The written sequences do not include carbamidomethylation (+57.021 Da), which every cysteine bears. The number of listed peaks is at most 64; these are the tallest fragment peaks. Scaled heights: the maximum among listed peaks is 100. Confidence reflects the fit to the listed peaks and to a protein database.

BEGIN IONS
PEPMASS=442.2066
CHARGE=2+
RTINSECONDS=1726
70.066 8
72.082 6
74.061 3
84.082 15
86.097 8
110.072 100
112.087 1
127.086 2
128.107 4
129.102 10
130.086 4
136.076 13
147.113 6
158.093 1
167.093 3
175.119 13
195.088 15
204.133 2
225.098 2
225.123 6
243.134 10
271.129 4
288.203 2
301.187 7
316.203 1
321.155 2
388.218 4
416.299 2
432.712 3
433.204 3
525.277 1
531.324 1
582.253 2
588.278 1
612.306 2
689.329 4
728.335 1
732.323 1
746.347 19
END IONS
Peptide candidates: {"HGTSYYR": "98%"}
PTMs: none
Chemical formula: C39H54N12O12
Precursor error: +0.3 ppm
Explained intensity: 61%
Bond coverage: 4 of 6
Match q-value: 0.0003
Observed mass: 882.399 Da
Order not shown by the fragments: S4-Y6
Explained peaks:
  74.06 immonium T
  110.07 immonium H
  112.09 immonium R-NH3
  136.08 immonium Y
  158.09 y1-NH3
  167.09 a2
  175.12 y1
  195.09 b2
  321.16 y2-NH3
  433.20 precursor-H2O 2+
  588.28 y4
  689.33 y5
  728.34 y6-H2O
  746.35 y6

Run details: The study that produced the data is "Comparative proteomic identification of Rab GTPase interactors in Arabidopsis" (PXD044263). Sample from Arabidopsis thaliana. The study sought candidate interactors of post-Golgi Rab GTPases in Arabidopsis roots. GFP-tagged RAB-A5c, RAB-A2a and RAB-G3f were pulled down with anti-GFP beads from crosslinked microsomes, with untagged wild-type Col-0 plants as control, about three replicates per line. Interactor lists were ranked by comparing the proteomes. Conditions of this sample: strain: Col-0; material: roots; treatment: naphthyl acetic acid; dose: 5 µM; time: 3 days after treatment (17 days growth); medium: 0.3x Murashige and Skoog, 1% sucrose, liquid; extract: anti-GFP co-immunoprecipitation of crosslinked microsomes. Proteins were digested with trypsin. Which instrument? Q Exactive.